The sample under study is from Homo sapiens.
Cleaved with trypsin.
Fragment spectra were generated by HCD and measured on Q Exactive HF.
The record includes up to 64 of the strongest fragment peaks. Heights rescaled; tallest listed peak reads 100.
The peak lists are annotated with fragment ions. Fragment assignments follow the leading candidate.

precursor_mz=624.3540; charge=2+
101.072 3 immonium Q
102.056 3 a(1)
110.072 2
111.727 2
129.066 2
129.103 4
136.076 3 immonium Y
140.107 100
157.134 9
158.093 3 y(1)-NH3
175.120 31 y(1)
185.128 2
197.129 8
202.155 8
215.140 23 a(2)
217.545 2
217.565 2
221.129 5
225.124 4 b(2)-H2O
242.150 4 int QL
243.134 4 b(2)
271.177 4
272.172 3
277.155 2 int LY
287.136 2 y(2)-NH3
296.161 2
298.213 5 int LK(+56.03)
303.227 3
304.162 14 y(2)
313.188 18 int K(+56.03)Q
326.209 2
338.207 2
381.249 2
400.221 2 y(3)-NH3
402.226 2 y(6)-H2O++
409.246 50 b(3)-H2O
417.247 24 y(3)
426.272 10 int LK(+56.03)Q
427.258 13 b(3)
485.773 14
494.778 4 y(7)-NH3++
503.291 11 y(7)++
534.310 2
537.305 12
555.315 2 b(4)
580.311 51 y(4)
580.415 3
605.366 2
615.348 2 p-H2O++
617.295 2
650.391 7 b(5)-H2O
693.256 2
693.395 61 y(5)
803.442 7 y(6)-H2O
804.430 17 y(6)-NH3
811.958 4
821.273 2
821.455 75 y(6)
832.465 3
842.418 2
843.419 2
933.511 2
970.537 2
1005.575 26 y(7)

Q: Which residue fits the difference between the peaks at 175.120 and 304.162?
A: It works out to 129.042, which fits glutamate (E) (residue mass 129.043).

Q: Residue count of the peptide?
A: 9 residues long.

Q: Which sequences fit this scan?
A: ELK(+56.03)QLYLER
Confidence: high

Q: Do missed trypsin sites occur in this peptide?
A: No missed cleavages.

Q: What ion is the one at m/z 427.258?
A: The signal at m/z 427.258 corresponds to b(3), namely the first 3 residues (ELK), charge 1+.